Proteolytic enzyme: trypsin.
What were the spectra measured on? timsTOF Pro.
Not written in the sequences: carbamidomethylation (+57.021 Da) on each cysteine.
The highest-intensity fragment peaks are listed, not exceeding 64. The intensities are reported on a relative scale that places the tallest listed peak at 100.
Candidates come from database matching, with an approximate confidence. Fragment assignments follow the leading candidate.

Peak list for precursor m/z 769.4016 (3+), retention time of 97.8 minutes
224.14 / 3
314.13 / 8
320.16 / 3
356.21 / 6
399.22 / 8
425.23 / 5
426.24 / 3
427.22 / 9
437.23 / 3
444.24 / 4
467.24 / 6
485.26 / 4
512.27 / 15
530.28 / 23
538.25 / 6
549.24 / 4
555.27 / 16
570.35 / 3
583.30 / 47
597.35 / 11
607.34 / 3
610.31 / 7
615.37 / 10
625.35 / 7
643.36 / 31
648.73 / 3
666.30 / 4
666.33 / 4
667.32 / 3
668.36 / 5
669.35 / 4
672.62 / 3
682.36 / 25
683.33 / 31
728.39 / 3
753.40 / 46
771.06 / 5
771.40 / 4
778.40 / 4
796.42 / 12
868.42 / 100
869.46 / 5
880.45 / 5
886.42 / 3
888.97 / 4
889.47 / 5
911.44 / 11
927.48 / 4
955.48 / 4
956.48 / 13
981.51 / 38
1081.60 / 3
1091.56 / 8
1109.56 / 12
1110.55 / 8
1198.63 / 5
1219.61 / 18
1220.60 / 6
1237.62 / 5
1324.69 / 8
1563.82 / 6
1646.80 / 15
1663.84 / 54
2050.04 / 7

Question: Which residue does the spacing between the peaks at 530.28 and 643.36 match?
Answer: With a residue mass of 113.08, leucine or isoleucine (L/I) matches the gap of 113.08.

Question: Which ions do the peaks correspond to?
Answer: int(PTD) (314.13), int(LEL) (356.21), int(LPTD) (427.22), b5-H2O (512.27), b5 (530.28), int(PTDLQ) (555.27), y4 (583.30), y10-H2O^2+ (610.31), a6 (615.37), b6-H2O (625.35), b6 (643.36), y5 (682.36), int(PTDLQQ) (683.33), y6 (753.40), y7 (868.42), y15-NH3^2+ (880.45), y15^2+ (888.97), y15^2+ isotope (889.47), b9 (956.48), y8 (981.51), y9-H2O (1091.56), y9 (1109.56), y10-H2O (1219.61), y10-NH3 (1220.60), y10 (1237.62), y14-NH3 (1646.80), y14 (1663.84)

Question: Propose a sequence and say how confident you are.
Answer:
1. LSSLELPTDLQQIDAVFNFR (confidence 99%)

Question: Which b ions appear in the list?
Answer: b5, b6 and b9.

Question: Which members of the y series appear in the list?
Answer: y4, y5, y6, y7, y8, y9, y10, y14 and y15.

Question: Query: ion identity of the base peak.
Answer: That's y7 at m/z 868.42, in other words the last 7 residues (DAVFNFR), charge 1+.